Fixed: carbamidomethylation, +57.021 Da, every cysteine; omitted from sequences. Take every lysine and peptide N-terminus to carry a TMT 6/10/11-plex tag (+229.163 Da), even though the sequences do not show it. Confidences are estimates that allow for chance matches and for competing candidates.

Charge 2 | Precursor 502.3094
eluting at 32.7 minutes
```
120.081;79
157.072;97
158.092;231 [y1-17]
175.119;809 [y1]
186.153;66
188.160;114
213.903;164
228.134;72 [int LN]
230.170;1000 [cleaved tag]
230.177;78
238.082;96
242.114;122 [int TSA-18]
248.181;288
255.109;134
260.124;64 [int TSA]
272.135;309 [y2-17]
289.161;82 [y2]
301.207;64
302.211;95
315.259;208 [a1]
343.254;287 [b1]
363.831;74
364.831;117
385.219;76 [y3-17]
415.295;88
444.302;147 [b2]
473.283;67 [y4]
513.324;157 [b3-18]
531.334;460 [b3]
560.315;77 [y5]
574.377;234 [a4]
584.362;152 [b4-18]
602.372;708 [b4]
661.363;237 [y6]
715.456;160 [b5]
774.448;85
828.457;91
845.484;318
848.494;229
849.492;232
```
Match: ITSALNR
ID confidence: 0.60
Lower-ranked matches: LTSALNR [0.35]
Observed mass: 1002.604 Da

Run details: In terms of species, the sample is from Mus musculus. Sample details: run type: fraction series; material: hippocampus; time: 12 months of age; extract: RIPA-insoluble fraction (8 M urea, 2% SDS); tmt mix: wild type and N40K transgenic; fraction: 15. Protein cleavage by trypsin. Acquired on Q Exactive HF with HCD.